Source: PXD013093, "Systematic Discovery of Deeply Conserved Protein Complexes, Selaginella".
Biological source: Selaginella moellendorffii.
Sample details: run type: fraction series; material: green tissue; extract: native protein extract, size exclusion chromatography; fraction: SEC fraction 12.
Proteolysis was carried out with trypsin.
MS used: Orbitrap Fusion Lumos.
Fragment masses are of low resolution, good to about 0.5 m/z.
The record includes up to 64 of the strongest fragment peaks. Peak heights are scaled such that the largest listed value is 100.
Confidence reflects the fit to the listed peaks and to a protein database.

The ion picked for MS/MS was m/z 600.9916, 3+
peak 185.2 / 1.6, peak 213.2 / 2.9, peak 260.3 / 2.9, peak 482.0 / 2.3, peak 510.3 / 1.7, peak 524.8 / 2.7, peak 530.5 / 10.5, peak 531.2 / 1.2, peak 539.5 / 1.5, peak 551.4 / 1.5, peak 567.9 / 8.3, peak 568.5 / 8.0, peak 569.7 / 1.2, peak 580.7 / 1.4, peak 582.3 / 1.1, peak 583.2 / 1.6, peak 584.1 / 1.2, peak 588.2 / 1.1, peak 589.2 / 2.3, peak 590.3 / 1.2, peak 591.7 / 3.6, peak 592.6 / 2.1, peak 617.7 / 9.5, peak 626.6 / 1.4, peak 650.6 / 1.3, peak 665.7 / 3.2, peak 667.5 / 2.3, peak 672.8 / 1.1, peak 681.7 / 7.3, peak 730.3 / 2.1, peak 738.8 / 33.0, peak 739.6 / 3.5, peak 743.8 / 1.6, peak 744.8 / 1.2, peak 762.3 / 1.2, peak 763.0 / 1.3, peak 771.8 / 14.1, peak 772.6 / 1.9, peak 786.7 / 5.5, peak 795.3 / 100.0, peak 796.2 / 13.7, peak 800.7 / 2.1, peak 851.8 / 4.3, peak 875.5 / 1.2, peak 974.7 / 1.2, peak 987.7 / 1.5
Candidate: VIINQVGDNGYRPDLK [99%]
Modified residues: none; Formula: C79H129N23O25; Intensity explained: 76%; Backbone bonds with an ion: 9 of 15; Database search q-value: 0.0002; Protein match: Ribosomal eL28/Mak16 domain-containing protein (SELMODRAFT_164298, D8QNB0); Residues: 98-113; Protein's organism: Selaginella moellendorffii
Annotation:
peak 185.2 / 1.6 ?, peak 213.2 / 2.9 b2, peak 260.3 / 2.9 y2, peak 482.0 / 2.3 y8²⁺, peak 510.3 / 1.7 ?, peak 524.8 / 2.7 ?, peak 530.5 / 10.5 y9-H2O²⁺ or y14³⁺, peak 531.2 / 1.2 ?, peak 539.5 / 1.5 ?, peak 551.4 / 1.5 ?, peak 567.9 / 8.3 y10²⁺, peak 568.5 / 8.0 b5, peak 569.7 / 1.2 b5+i, peak 580.7 / 1.4 ?, peak 582.3 / 1.1 ?, peak 583.2 / 1.6 ?, peak 584.1 / 1.2 ?, peak 588.2 / 1.1 ?, peak 589.2 / 2.3 ?, peak 590.3 / 1.2 ?, peak 591.7 / 3.6 ?, peak 592.6 / 2.1 ?, peak 617.7 / 9.5 y11²⁺, peak 626.6 / 1.4 ?, peak 650.6 / 1.3 ?, peak 665.7 / 3.2 b12²⁺, peak 667.5 / 2.3 b6, peak 672.8 / 1.1 ?, peak 681.7 / 7.3 y12²⁺, peak 730.3 / 2.1 ?, peak 738.8 / 33.0 y13²⁺, peak 739.6 / 3.5 ?, peak 743.8 / 1.6 ?, peak 744.8 / 1.2 ?, peak 762.3 / 1.2 ?, peak 763.0 / 1.3 ?, peak 771.8 / 14.1 b14²⁺, peak 772.6 / 1.9 ?, peak 786.7 / 5.5 ?, peak 795.3 / 100.0 y14²⁺, peak 796.2 / 13.7 ?, peak 800.7 / 2.1 ?, peak 851.8 / 4.3 y15²⁺, peak 875.5 / 1.2 ?, peak 974.7 / 1.2 ?, peak 987.7 / 1.5 ?